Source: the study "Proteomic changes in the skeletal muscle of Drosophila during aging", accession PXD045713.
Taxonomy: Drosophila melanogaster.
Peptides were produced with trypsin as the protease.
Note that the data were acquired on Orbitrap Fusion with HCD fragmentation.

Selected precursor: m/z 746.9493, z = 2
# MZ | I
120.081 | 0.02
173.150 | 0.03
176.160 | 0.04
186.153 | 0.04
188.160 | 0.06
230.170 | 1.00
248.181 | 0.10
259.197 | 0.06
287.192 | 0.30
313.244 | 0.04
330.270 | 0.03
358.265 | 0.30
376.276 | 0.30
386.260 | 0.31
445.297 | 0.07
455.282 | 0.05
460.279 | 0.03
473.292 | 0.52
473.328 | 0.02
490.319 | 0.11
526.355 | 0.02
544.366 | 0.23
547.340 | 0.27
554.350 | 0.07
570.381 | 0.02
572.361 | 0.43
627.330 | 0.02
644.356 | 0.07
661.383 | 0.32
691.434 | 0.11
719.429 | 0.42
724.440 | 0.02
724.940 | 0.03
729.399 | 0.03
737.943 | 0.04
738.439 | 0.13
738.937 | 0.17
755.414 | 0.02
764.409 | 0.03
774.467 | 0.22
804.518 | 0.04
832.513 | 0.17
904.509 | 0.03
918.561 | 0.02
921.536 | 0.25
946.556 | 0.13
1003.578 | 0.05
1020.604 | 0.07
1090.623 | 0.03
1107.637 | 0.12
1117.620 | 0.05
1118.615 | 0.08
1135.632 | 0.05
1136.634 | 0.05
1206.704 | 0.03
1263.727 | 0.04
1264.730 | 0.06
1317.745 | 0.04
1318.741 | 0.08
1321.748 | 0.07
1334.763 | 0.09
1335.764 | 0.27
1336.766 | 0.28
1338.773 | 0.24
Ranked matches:
- (+229.16)-GVSVFLNGNK(+229.16) (high)
Monoisotopic mass: 1491.8815 Da; Matched intensity: 77%; Source protein: DNA topoisomerase 2 (Top2, P15348); Position in protein: 233-242; Precursor neutral mass: 1491.884 Da
Matched peaks: [(120.081, "immonium F"), (230.170, "tag ion"), (259.197, "a1"), (287.192, "b1"), (358.265, "a2"), (376.276, "y1"), (386.260, "b2"), (445.297, "a3"), (455.282, "b3-H2O"), (473.292, "b3"), (490.319, "y2"), (544.366, "a4"), (547.340, "y3"), (554.350, "b4-H2O"), (572.361, "b4"), (644.356, "y4-NH3"), (661.383, "y4"), (691.434, "a5"), (719.429, "b5"), (737.943, "parent-H2O(2+)"), (738.439, "parent-NH3(2+)"), (738.937, "parent-NH3(2+) isotope"), (774.467, "y5"), (804.518, "a6"), (832.513, "b6"), (904.509, "y6-NH3"), (918.561, "a7"), (921.536, "y6"), (946.556, "b7"), (1003.578, "b8"), (1020.604, "y7"), (1107.637, "y8"), (1117.620, "b9"), (1206.704, "y9")]